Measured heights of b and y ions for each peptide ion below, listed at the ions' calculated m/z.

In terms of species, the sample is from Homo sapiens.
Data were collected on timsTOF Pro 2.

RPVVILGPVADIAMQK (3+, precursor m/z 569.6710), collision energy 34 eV
353.230 / 592 [b3]
406.212 / 462 [y3]
452.298 / 358 [b4]
477.249 / 234 [y4]
486.763 / 666 [y9^2]
565.382 / 913 [b5]
678.466 / 481 [b6]
705.360 / 512 [y6]
735.488 / 999 [b7]
776.397 / 481 [y7]
875.466 / 623 [y8]
931.609 / 142 [b9]
1029.540 / 327 [y10]
1117.673 / 450 [b11]
1142.624 / 210 [y11]

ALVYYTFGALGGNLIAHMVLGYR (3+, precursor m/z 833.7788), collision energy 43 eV
284.197 / 374 [b3]
438.231 / 625 [y7^2]
508.288 / 930 [y4]
530.292 / 579 [y9^2]
672.366 / 359 [y12^2]
711.371 / 656 [b6]
738.397 / 709 [y6]
757.419 / 435 [y14^2]
821.448 / 999 [y16^2]
875.456 / 579 [y7]
894.983 / 770 [y17^2]
946.493 / 808 [y8]
946.990 / 137 [b18^2]
1059.577 / 450 [y9]
1108.570 / 648 [y20^2]

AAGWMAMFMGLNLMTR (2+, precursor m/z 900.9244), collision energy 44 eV
386.182 / 312 [b4]
407.207 / 397 [y3]
517.223 / 632 [b5]
520.291 / 546 [y4]
588.260 / 252 [b6]
634.334 / 696 [y5]
719.300 / 410 [b7]
747.418 / 47 [y6]
804.440 / 999 [y7]
866.369 / 376 [b8]
935.480 / 563 [y8]
997.409 / 256 [b9]
1082.549 / 777 [y9]
1213.589 / 414 [y10]
1284.626 / 743 [y11]
1394.642 / 38 [b13]
1415.667 / 303 [y12]

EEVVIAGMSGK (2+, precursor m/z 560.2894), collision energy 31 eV
204.134 / 239 [y2]
259.092 / 217 [b2]
291.166 / 239 [y3]
358.161 / 305 [b3]
422.207 / 309 [y4]
457.229 / 371 [b4]
479.228 / 602 [y5]
550.265 / 731 [y6]
570.313 / 503 [b5]
663.349 / 999 [y7]
762.418 / 679 [y8]
861.486 / 389 [y9]
990.529 / 250 [y10]

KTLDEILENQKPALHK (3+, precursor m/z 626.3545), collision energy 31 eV
565.346 / 495 [y5]
587.304 / 559 [b5]
693.441 / 779 [y6]
700.388 / 440 [b6]
767.915 / 898 [y13^2]
797.446 / 376 [b14^2]
813.472 / 742 [b7]
821.499 / 861 [y7]
865.975 / 999 [b15^2]
874.981 / 752 [y15^2]
935.542 / 605 [y8]
942.514 / 467 [b8]
1064.585 / 82 [y9]
1177.669 / 257 [y10]
1409.763 / 82 [b12]